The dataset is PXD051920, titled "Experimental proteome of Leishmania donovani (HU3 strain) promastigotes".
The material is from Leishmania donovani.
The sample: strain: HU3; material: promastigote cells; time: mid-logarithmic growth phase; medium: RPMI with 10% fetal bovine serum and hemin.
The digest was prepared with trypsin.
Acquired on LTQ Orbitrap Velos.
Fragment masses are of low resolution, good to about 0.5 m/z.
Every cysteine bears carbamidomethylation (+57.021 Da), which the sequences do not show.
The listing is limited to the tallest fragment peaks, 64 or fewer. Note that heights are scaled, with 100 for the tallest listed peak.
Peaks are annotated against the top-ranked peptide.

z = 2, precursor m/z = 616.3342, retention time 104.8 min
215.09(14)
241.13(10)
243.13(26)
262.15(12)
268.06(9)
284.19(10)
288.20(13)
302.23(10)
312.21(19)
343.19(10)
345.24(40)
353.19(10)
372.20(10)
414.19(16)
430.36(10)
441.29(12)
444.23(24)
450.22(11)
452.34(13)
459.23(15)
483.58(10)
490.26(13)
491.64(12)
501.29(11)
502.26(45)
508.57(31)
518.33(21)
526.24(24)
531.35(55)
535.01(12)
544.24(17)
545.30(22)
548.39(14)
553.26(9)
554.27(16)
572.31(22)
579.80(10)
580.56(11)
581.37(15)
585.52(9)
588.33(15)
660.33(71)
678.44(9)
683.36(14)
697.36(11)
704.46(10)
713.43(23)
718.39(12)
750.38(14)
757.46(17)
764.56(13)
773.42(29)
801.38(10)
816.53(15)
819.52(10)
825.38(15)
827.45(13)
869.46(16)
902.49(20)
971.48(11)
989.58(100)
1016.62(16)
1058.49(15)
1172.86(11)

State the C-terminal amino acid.
Arginine, symbol R.

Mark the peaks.
288.20 y2, 345.24 y3, 444.23 y4, 531.35 y5, 660.33 y6, 773.42 y7, 902.49 y8, 989.58 y9, 243.13 b2, 459.23 b4, 572.31 b5, 971.48 y9-H2O, 312.21 b3-H2O, 441.29 b4-H2O, 554.27 b5-H2O, 683.36 b6-H2O, 869.46 b8-H2O, 215.09 a2, 302.23 a3

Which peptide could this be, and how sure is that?
IESELESVGIR (near certain)

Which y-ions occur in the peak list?
y2, y3, y4, y5, y6, y7, y8 and y9.